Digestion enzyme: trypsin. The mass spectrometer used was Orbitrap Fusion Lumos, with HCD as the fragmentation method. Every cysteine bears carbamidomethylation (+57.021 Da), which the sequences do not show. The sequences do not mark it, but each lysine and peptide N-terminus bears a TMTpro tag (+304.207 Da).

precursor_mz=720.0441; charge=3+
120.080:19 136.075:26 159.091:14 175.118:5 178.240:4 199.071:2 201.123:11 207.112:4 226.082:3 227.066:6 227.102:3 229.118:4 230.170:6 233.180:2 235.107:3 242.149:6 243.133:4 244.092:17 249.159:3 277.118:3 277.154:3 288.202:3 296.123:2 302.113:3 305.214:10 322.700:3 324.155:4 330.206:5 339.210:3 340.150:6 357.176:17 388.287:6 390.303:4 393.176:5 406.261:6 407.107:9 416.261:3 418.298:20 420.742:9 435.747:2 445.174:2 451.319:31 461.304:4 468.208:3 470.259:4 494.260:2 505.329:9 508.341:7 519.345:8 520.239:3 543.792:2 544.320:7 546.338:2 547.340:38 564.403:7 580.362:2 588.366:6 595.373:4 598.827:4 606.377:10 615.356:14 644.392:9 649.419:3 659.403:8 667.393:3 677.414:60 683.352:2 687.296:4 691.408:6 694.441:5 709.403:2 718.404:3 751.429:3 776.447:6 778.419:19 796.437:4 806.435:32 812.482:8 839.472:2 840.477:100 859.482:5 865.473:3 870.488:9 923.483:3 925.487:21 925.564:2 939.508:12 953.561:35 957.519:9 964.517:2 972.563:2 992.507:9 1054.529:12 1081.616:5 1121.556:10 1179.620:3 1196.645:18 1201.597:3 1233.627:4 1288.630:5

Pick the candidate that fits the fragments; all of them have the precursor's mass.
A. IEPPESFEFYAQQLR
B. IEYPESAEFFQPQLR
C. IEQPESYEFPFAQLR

A, that is, IEPPESFEFYAQQLR. Matched b and y ions by option: 16 for A, 5 for B and 5 for C.

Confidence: 99%
Interpreted peaks: 120.080 is Imm-F, 136.075 is Imm-Y, 175.118 is y1, 288.202 is y2, 305.214 is whole tag, 324.155 is EPP internal, 390.303 is a1, 416.261 is y3, 418.298 is b1, 519.345 is a2, 544.320 is y4, 547.340 is b2, 615.356 is y5, 644.392 is b3, 687.296 is PPESFE internal, 778.419 is y6, 870.488 is b5, 925.487 is y7, 939.508 is b6-H2O, 957.519 is b6, 1054.529 is y8, 1201.597 is y9, 1233.627 is b8, 1288.630 is y10